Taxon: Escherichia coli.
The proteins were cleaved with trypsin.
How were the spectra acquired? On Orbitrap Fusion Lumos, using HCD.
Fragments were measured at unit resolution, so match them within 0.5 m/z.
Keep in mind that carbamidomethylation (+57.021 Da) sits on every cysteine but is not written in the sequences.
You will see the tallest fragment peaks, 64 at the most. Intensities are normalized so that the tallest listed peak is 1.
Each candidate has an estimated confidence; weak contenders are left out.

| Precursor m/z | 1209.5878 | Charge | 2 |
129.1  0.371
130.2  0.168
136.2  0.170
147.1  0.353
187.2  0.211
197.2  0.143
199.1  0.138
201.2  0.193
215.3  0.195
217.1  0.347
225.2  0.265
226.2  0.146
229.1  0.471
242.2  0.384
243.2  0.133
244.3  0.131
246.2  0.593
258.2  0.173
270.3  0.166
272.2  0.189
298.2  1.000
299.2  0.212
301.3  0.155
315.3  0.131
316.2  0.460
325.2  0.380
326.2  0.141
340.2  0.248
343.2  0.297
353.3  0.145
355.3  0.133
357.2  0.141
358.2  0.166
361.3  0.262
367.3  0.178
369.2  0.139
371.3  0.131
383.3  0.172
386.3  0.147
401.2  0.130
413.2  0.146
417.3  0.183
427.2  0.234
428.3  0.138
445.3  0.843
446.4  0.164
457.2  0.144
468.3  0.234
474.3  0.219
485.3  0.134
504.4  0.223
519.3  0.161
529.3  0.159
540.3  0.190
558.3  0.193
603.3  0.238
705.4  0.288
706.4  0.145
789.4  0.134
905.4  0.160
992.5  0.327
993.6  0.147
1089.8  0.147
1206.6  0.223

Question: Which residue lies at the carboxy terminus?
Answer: Lysine, K.

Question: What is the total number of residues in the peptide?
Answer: 21 residues long.

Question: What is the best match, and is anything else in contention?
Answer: {"DTVEIQGEVDKDWNSVEIDVK": "99%"}

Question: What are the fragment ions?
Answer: 298.2: b3-H2O, 445.3: b4, 246.2: y2, 229.1: y2-NH3, 316.2: b3, 129.1: y1-H2O, 147.1: y1, 217.1: b2, 343.2: y3-H2O, 361.3: y3, 603.3: y5, 427.2: b4-H2O, 474.3: y4, 558.3: b5, 540.3: b5-H2O, 446.4: b4 M+1, 457.2: y4-NH3, 199.1: b2-H2O, 789.4: y7

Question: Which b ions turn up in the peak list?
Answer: b2, b3, b4 and b5.

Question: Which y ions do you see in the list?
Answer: y1, y2, y3, y4, y5 and y7.

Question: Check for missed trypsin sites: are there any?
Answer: The enzyme failed to cut after K11, giving a count of 1.